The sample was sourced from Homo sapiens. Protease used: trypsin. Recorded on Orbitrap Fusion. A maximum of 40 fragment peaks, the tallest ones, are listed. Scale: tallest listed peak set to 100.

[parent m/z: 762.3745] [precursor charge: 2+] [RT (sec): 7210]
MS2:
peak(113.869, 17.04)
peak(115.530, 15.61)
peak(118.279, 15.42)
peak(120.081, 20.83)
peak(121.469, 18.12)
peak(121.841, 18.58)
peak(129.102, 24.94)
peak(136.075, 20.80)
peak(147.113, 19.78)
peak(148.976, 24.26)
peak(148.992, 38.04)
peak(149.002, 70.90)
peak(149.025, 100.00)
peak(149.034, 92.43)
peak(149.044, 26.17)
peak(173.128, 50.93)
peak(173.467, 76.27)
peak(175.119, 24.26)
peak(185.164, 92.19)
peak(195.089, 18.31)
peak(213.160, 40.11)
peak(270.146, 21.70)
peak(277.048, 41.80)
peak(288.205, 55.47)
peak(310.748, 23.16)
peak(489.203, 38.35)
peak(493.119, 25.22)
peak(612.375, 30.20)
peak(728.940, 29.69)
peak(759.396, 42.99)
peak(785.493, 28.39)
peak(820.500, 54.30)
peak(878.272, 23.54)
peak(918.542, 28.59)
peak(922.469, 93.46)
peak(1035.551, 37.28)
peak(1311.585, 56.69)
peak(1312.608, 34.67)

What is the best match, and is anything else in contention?
VIC(+58.01)DIYENLDLR - 0.99

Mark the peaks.
175.12 = y1 +R; 288.21 = y2 +L; 759.40 = y6; 922.47 = y7 +Y; 1035.55 = y8 +I; 1311.59 = y10 +C(+58.01)D; 213.16 = b2 +VI; 489.20 = b4 +C(+58.01)D; 185.16 = a2; 136.08 = imm Y

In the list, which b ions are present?
b2 and b4.

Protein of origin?
Isoform 2 of Actin-binding LIM protein 3 (ABLIM3, O94929-2), residues 294 to 305 (shared; other genes: 1).